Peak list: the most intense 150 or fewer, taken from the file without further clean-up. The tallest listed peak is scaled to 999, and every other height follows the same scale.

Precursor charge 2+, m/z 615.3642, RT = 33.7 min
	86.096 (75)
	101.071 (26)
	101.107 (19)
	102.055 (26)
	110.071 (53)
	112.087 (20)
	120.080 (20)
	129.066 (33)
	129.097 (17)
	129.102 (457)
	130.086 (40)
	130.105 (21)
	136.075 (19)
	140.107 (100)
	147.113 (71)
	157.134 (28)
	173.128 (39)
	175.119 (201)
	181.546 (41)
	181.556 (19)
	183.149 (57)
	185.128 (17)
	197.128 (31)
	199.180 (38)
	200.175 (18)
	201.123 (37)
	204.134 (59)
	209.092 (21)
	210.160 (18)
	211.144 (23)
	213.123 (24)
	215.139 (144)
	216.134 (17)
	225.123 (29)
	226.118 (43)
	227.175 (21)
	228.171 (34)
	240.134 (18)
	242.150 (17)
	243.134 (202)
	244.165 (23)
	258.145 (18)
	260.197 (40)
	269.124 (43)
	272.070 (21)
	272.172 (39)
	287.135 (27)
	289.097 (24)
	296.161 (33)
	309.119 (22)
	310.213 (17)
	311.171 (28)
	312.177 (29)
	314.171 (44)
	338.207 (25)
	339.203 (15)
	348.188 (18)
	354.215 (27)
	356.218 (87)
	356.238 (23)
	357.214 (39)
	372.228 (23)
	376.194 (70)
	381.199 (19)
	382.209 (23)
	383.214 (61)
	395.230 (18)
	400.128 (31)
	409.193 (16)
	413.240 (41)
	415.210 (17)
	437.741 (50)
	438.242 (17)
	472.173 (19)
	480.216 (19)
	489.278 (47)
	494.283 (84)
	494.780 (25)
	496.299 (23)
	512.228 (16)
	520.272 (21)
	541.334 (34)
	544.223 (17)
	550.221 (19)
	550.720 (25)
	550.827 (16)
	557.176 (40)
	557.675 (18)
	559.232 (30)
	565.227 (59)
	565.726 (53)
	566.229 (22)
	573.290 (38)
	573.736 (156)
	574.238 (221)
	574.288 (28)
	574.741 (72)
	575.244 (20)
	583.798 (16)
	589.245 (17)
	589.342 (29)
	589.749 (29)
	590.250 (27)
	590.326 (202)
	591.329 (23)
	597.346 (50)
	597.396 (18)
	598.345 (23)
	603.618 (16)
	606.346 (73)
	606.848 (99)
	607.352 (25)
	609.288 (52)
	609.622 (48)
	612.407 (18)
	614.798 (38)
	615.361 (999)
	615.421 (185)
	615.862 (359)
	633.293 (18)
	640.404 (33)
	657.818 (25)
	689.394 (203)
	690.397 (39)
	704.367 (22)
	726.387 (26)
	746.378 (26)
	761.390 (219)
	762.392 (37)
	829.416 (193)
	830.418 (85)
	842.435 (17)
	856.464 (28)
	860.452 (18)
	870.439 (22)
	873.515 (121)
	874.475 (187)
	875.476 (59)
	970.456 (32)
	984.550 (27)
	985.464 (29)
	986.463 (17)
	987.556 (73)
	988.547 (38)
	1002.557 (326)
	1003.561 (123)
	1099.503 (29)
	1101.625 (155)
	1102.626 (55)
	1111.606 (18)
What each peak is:
mz,ion
86.10,L/I immonium
101.11,a1
102.06,E immonium
112.09,R-17 immonium
175.12,y1
200.18,a2
210.16,b2-18
211.14,b2-17
228.17,b2
339.20,b3-18
357.21,b3
376.19,y3
395.23,internal VEK(+56.03)-18
413.24,internal VEK(+56.03)
489.28,y4
541.33,b4
590.33,y5
591.33,y5 M+1
606.85,p-17(2+)
607.35,p-17(2+) M+1
612.41,a5
615.36,p(2+)
615.86,p(2+) M+1
640.40,b5
689.39,y6
690.40,y6 M+1
873.52,y7
984.55,y8-18
1002.56,y8
1003.56,y8 M+1
1101.63,y9
1102.63,y9 M+1
Proposed peptides: {"KVEK(+56.03)VTISNR": "strong, 90%"}
Monoisotopic mass: 1228.7139 Da | Precursor error: -0.1 ppm | Matched intensity: 39%

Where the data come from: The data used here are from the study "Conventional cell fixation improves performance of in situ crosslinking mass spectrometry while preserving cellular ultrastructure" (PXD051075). Species listed for the study: Escherichia coli and Homo sapiens. Recorded for this sample: strain: A549; material: cells; treatment: no fixation; dose: 1 mM labeling reagent; time: 30 min labeling; medium: Ham's F-12K with 10% FBS. The proteins underwent trypsin digestion. Measured on Orbitrap Eclipse (HCD).